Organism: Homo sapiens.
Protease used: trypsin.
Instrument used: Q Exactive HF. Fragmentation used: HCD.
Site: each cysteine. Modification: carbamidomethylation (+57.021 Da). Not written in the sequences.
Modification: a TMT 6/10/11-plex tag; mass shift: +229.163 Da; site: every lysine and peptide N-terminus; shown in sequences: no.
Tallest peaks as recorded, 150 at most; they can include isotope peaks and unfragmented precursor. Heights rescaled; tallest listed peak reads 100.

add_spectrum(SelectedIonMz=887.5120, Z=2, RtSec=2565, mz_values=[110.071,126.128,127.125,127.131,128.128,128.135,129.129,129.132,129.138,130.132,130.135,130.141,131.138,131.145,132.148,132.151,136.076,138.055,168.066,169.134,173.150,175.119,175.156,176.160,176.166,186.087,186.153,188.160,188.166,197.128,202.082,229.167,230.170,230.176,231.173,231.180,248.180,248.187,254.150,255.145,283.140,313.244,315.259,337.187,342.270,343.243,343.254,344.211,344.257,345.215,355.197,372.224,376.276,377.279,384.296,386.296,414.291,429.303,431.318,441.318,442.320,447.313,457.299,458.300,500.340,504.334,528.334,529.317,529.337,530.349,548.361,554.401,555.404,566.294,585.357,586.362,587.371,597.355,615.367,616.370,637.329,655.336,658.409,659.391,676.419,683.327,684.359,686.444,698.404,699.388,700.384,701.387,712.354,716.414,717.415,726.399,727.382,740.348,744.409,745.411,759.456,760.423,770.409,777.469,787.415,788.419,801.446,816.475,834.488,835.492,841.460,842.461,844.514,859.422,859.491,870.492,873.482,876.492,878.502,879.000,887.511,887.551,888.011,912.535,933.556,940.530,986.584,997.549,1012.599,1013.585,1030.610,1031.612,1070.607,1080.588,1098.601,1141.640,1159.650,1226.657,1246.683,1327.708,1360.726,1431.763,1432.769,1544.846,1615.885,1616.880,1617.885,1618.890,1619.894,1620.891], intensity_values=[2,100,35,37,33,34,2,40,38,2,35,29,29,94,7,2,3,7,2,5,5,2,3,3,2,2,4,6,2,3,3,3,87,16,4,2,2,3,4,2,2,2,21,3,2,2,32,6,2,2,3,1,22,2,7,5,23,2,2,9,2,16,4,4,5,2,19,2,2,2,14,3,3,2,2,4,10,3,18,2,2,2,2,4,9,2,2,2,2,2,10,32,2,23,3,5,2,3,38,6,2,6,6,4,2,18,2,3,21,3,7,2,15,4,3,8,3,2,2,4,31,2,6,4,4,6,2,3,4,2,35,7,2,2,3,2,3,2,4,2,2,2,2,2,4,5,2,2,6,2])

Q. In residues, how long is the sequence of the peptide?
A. Its length is 13 residues.

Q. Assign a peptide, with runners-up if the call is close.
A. LANSEPVGTQTAK (prob. 99%)

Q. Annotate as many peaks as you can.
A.
tag reporter 126.128
tag reporter 127.125
tag reporter 127.131
tag reporter 128.128
tag reporter 128.135
tag reporter 129.129
tag reporter 129.132
tag reporter 129.138
tag reporter 130.132
tag reporter 130.135
tag reporter 130.141
tag reporter 131.138
tag reporter 131.145
tag reporter iso1 132.148
internal PV-CO 169.134
internal AN 186.087
internal PV 197.128
internal NS 202.082
whole tag 230.170
whole tag iso1 231.173
internal PVG 254.150
a1+ 315.259
b1+ 343.254
b1+ iso1 344.257
internal PVGT 355.197
y1+ 376.276
y1+ iso1 377.279
a2+ 386.296
b2+ 414.291
y2-H2O+ 429.303
y2+ 447.313
a3+ 500.340
b3+ 528.334
b3+ iso1 529.337
y3-H2O+ 530.349
y3+ 548.361
a4+ 587.371
b4-H2O+ 597.355
b4+ 615.367
b4+ iso1 616.370
y4-H2O+ 658.409
y4-NH3+ 659.391
y4+ 676.419
a5+ 716.414
a5+ iso1 717.415
b5-H2O+ 726.399
b5-NH3+ 727.382
b5+ 744.409
b5+ iso1 745.411
y5-H2O+ 759.456
y5+ 777.469
y6-H2O+ 816.475
y6+ 834.488
y6+ iso1 835.492
b6+ 841.460
b6+ iso1 842.461
precursor-H2O++ 878.502
precursor-NH3++ 879.000
precursor++ 887.511
precursor++ iso1 888.011
a7+ 912.535
y7+ 933.556
b7+ 940.530
b8+ 997.549
y8-H2O+ 1012.599
y8-NH3+ 1013.585
y8+ 1030.610
y8+ iso1 1031.612
a9+ 1070.607
b9-H2O+ 1080.588
b9+ 1098.601
y9-H2O+ 1141.640
y9+ 1159.650
b10+ 1226.657
y10+ 1246.683
b11+ 1327.708
y11+ 1360.726
y12+ 1431.763
y12+ iso1 1432.769